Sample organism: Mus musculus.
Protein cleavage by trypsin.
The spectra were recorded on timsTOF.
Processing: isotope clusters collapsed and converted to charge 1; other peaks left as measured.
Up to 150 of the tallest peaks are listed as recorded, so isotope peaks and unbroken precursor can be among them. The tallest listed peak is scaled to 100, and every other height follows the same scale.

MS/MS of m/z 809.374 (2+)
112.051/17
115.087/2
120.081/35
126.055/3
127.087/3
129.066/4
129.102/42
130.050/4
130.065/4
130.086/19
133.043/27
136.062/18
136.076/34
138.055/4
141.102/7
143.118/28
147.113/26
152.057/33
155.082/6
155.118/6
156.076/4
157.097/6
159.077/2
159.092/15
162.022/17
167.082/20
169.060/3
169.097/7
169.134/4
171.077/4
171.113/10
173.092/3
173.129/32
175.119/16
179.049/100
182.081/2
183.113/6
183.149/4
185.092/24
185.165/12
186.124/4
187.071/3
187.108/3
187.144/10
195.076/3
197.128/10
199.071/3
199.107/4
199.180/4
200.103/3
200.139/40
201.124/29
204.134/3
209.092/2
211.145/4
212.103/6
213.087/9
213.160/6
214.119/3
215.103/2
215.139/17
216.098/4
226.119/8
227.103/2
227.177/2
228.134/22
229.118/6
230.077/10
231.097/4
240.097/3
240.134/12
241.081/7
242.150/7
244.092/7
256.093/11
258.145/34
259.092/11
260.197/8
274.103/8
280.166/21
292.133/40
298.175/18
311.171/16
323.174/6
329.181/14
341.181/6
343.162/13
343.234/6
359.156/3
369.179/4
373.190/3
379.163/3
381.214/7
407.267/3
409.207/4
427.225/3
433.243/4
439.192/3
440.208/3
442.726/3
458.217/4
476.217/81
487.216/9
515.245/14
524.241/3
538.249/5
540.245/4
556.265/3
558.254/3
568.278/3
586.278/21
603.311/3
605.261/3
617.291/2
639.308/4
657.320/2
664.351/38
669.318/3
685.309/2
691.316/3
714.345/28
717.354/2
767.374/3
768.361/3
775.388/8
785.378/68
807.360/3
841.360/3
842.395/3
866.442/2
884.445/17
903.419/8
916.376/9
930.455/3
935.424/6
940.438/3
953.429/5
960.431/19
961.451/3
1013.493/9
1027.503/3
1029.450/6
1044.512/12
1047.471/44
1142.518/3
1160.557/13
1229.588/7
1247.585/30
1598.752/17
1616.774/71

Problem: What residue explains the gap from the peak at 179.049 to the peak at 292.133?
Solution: The spacing of 113.084 matches leucine or isoleucine (L/I), whose residue mass is 113.084.

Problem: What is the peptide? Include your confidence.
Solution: [+57.0215]-AVTEGAQAVEEPSIC[+57.0215] [good, 90%]

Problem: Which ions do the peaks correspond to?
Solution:
179.05  y1
476.22  y4
785.38  b8
200.14  a2
292.13  y2
714.35  b7
133.04  Imm-C(cam)
228.13  b2
586.28  b6
280.17  internal PSI-H2O
298.18  internal PSI
884.45  b9
311.17  b3-H2O
329.18  b3
515.25  b5
1013.49  b10
129.07  b1
359.16  internal TEGA
379.16  y3
440.21  b4-H2O
605.26  y5
568.28  b6-H2O
767.37  b8-H2O
866.44  b9-H2O

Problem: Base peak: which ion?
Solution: The annotation at m/z 179.049 is y1, which stands for the last residue (C), charge 1+.

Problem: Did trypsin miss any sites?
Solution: Count: 0.

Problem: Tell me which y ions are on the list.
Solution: y1, y2, y3, y4 and y5.

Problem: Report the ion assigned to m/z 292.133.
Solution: Peak at m/z 292.133, assigned y2: the last 2 residues (IC), charge 1+.